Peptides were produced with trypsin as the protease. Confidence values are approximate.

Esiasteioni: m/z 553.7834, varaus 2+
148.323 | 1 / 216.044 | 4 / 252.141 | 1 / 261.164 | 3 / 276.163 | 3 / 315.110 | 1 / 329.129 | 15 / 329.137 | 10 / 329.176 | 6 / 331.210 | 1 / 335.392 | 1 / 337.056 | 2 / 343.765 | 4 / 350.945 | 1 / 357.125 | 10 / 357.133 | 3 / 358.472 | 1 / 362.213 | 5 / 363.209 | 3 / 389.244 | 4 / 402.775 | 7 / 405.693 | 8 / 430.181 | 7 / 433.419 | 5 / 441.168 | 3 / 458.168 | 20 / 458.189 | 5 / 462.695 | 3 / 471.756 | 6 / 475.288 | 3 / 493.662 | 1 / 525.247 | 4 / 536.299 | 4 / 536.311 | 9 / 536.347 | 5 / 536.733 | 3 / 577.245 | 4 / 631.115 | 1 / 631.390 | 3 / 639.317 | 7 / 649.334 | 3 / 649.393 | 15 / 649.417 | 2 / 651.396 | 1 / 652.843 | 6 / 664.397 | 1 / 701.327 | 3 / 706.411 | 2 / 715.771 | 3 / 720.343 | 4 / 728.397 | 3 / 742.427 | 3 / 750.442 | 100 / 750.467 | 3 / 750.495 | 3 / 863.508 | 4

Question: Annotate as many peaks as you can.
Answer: 389.24 [y3]; 536.31 [y4]; 649.39 [y5]; 750.44 [y6]; 863.51 [y7]; 357.13 [b2]; 458.17 [b3]; 631.39 [y5-H2O]; 216.04 [a1]; 329.13 [a2]; 430.18 [a3]

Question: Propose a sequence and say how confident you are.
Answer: Y[Phospho]ITLFIEK 99%

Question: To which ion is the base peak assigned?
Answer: The ion y6 accounts for m/z 750.442: the last 6 residues (TLFIEK), charge 1+.

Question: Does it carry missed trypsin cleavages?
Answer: No missed cleavages.